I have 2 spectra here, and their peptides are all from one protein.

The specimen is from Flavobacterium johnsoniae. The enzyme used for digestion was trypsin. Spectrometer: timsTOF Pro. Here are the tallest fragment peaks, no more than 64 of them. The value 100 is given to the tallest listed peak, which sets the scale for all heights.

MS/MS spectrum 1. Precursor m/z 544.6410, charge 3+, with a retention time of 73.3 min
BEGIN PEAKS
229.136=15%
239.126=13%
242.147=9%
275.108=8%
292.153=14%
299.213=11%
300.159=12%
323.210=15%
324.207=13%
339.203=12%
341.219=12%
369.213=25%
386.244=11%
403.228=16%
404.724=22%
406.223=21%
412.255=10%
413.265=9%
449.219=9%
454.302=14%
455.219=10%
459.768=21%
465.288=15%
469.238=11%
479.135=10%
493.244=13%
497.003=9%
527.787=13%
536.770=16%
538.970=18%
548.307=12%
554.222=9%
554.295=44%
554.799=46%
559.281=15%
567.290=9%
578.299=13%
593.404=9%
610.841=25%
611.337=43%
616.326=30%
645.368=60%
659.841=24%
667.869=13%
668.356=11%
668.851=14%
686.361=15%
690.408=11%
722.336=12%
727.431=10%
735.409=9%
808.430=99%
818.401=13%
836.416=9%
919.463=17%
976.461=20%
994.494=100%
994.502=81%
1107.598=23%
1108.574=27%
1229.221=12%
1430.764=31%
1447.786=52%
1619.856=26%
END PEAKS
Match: ALLNLLGEYGGKIDR, 99%
Assigned peaks: y9 (994.494); y7 (808.430); y6 (645.368); y13 (1447.786); y10++ isotope (554.799); y10++ (554.295); y13-NH3 (1430.764); y11++ (610.841); y10 (1107.598); y7++ (404.724); precursor-NH3+++ (538.970); y8-H2O (919.463); y3 (403.228); internal LLNL (454.302); y12++ (667.869); internal LLN (341.219); y8++ (469.238); b4 (412.255)

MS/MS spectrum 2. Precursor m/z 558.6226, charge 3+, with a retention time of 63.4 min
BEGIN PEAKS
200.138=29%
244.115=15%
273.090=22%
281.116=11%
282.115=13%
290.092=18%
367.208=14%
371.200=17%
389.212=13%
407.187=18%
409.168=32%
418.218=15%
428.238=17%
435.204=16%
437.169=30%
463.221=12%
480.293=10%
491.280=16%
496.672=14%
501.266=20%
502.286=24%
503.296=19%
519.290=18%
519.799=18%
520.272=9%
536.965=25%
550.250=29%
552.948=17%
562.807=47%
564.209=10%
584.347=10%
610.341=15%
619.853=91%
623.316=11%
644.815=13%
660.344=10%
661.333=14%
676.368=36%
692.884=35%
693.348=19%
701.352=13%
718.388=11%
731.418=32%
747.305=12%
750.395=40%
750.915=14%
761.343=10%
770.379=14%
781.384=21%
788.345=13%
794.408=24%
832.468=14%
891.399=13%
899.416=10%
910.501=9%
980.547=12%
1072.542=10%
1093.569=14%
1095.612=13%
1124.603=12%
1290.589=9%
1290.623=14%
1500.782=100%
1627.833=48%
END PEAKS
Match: SSDFLSGHLEVLNQK, 99%
Assigned peaks: y10++ (562.807); y13++ (750.395); y12++ (692.884); b4 (437.169); b5 (550.250); y9++ (519.290); precursor-NH3+++ (552.948); y11-H2O++ (610.341); y3 (389.212); internal SDFL (463.221); y8 (980.547); y10 (1124.603); y5-NH3 (584.347)

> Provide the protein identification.
Efflux transporter, outer membrane factor (OMF) lipoprotein, NodT family (SAMN05444388_104346, A0A1M5MXX9).

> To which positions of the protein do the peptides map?
ALLNLLGEYGGKIDR (266-280), SSDFLSGHLEVLNQK (281-295).

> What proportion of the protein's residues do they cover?
Residues covered: 30; residues in the protein: 484; coverage: 6%.